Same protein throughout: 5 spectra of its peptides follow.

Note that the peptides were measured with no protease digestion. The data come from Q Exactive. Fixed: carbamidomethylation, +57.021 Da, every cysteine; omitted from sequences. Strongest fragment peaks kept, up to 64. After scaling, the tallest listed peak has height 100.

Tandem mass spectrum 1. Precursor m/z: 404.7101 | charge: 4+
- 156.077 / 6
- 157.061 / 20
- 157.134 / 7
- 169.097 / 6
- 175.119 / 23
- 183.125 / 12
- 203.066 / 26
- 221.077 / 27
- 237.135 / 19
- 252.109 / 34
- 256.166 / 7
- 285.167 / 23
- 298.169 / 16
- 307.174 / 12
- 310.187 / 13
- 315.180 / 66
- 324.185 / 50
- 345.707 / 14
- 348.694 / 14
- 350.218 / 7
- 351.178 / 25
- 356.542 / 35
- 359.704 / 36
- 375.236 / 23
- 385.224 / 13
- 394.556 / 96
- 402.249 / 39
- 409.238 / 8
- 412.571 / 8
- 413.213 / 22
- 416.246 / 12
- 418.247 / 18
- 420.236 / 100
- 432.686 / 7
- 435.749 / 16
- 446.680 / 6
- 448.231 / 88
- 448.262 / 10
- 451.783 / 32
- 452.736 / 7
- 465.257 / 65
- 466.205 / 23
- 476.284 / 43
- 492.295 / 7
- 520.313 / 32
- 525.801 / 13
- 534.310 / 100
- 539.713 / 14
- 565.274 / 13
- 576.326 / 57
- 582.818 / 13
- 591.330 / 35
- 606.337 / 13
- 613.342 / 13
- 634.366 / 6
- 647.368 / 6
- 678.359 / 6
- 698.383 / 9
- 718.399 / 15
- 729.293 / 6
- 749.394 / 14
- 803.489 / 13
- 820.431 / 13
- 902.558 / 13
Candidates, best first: {"RAGYKAAIVHNVDSD": "99%"}
Fragment ions:
* 203.066 = y2-H2O
* 221.077 = y2
* 237.135 = int(VH)
* 252.109 = int(HN)
* 256.166 = int(AAI)
* 285.167 = b3
* 315.180 = b6-H2O++
* 324.185 = b6++
* 350.218 = int(IVH)
* 351.178 = int(VHN)
* 356.542 = b10+++
* 359.704 = b7++
* 394.556 = b11+++
* 416.246 = b8++
* 420.236 = a4
* 448.231 = b4
* 466.205 = int(HNVD)
* 525.801 = b10-NH3++
* 534.310 = b10++
* 576.326 = b5
* 582.818 = b11-NH3++
* 591.330 = b11++
* 647.368 = b6
* 698.383 = b13++
* 718.399 = b7

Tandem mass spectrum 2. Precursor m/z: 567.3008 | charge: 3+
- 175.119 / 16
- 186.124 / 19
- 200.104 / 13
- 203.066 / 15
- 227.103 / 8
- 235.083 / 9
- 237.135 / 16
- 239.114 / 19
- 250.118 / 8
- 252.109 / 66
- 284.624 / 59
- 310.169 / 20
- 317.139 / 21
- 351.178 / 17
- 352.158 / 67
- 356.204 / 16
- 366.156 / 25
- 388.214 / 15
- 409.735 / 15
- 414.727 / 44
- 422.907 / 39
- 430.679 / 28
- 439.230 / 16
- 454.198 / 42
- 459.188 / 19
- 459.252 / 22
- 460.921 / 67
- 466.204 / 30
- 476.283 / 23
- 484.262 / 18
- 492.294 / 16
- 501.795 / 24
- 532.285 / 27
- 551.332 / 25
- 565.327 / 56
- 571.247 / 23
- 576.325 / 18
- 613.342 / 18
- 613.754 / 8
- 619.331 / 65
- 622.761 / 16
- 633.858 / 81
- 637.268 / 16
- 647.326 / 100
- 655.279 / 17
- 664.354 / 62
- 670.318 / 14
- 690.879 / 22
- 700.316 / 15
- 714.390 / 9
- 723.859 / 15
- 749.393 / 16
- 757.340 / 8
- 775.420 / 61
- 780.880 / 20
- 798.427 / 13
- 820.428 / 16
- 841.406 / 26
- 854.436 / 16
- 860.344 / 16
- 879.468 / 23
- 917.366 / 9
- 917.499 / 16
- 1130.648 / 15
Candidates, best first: {"AQRAGYKAAIVHNVDS": "99%"}
Fragment ions:
* 200.104 = b2
* 203.066 = y2-H2O
* 351.178 = int(VHN)
* 356.204 = b3
* 388.214 = b7++
* 414.727 = b8-H2O++
* 459.252 = b9++
* 466.204 = int(HNVD)
* 484.262 = b5
* 565.327 = b11++
* 571.247 = y5
* 619.331 = a6
* 633.858 = b12++
* 647.326 = b6
* 670.318 = y6
* 690.879 = b13++
* 775.420 = b7
* 854.436 = y8
* 917.499 = b9

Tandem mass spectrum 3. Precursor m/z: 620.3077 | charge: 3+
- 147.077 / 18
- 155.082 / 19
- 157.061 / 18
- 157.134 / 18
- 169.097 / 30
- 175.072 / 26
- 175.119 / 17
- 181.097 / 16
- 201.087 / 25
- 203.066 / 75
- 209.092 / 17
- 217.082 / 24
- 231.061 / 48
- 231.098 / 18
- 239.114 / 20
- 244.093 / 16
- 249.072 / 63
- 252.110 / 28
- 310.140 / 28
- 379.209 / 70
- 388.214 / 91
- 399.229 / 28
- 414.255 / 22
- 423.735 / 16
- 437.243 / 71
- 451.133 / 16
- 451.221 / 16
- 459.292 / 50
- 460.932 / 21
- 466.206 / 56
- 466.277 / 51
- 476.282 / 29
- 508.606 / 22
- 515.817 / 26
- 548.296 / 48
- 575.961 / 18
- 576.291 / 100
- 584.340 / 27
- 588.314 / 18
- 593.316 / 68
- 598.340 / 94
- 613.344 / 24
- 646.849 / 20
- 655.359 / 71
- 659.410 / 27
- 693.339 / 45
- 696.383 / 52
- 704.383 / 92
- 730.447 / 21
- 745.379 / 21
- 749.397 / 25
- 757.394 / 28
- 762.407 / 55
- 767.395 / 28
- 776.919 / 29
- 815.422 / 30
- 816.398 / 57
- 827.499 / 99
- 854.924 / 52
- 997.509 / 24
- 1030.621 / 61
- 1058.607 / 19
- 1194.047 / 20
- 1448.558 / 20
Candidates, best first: {"QRAGYKAAIVHNVDSDD": "99%"}
Fragment ions:
* 231.061 = y2-H2O
* 249.072 = y2
* 379.209 = b7-H2O++
* 388.214 = b7++
* 423.735 = b8++
* 451.133 = y4
* 466.206 = int(HNVD)
* 548.296 = a5
* 576.291 = b5
* 598.340 = b11++
* 646.849 = b12-NH3++
* 655.359 = b12++
* 696.383 = b13-NH3++
* 704.383 = b6
* 762.407 = b14++
* 854.924 = b16-NH3++
* 1030.621 = a10
* 1058.607 = b10

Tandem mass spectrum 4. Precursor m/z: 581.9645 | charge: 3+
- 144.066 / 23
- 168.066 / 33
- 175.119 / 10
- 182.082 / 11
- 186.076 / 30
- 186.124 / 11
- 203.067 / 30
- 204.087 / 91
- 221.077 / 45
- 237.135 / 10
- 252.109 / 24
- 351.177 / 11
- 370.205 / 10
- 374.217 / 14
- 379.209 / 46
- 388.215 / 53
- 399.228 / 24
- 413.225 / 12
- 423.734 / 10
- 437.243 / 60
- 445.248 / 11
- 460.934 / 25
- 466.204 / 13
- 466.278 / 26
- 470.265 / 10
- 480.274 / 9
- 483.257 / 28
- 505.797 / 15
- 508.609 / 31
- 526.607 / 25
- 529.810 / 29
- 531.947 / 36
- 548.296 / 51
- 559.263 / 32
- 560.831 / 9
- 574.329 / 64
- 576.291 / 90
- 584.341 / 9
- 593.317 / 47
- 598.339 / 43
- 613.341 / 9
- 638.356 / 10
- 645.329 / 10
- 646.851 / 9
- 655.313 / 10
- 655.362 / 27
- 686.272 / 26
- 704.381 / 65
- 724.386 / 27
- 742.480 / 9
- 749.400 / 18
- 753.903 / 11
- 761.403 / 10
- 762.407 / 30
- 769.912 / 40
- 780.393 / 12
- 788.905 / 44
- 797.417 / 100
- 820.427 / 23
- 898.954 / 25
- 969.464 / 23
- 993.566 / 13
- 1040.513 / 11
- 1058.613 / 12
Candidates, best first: {"QRAGYKAAIVHNVDSD": "99%"}
Fragment ions:
* 203.067 = y2-H2O
* 221.077 = y2
* 237.135 = int(VH)
* 252.109 = int(HN)
* 351.177 = int(VHN)
* 379.209 = b7-H2O++
* 388.215 = b7++
* 413.225 = b4
* 423.734 = b8++
* 466.204 = int(HNVD)
* 480.274 = b9++
* 529.810 = b10++
* 548.296 = a5
* 559.263 = b5-NH3
* 576.291 = b5
* 598.339 = b11++
* 646.851 = b12-NH3++
* 655.362 = b12++
* 686.272 = y6
* 704.381 = b6
* 753.903 = b14-NH3++
* 762.407 = b14++
* 797.417 = b15-NH3++
* 969.464 = y9
* 1040.513 = y10
* 1058.613 = b10

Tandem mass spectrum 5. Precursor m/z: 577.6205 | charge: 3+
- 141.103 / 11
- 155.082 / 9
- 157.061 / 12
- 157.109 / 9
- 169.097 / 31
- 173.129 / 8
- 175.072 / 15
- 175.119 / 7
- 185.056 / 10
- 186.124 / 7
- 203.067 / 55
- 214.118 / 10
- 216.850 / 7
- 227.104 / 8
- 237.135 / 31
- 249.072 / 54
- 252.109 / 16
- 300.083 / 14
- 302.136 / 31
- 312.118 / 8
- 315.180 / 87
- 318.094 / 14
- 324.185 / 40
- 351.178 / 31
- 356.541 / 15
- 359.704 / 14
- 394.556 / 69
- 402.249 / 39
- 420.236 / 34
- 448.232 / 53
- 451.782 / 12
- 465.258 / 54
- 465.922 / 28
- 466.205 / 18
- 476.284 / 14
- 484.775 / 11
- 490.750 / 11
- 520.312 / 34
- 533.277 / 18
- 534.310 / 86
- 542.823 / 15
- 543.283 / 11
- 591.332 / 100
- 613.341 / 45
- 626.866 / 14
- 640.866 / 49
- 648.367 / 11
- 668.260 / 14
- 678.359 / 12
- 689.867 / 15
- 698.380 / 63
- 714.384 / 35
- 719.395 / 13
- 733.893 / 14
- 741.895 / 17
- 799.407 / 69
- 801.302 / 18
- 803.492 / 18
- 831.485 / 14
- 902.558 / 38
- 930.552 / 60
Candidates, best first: {"RAGYKAAIVHNVDSDD": "99%"}
Fragment ions:
* 175.072 = int(DS-CO)
* 185.056 = int(DS-H2O)
* 186.124 = int(NV-CO)
* 203.067 = int(DS)
* 214.118 = int(NV)
* 237.135 = int(VH)
* 249.072 = y2
* 252.109 = int(HN)
* 302.136 = int(VDS)
* 315.180 = b6-H2O++
* 318.094 = y3-H2O
* 324.185 = b6++
* 351.178 = int(VHN)
* 359.704 = b7++
* 420.236 = a4
* 448.232 = b4
* 466.205 = int(HNVD)
* 534.310 = b10++
* 591.332 = b11++
* 640.866 = b12++
* 689.867 = b13-NH3++
* 698.380 = b13++
* 741.895 = b14++
* 799.407 = b15++
* 801.302 = y7
* 803.492 = a8
* 831.485 = b8
* 902.558 = a9
* 930.552 = b9

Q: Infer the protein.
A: E3 ubiquitin-protein ligase RNF13 (Rnf13, O54965, Mus musculus).

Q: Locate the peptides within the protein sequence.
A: AQRAGYKAAIVHNVDS (111-126), QRAGYKAAIVHNVDSD (112-127), QRAGYKAAIVHNVDSDD (112-128), RAGYKAAIVHNVDSD (113-127), RAGYKAAIVHNVDSDD (113-128).

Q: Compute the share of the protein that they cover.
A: 18 out of 381 residues (5%).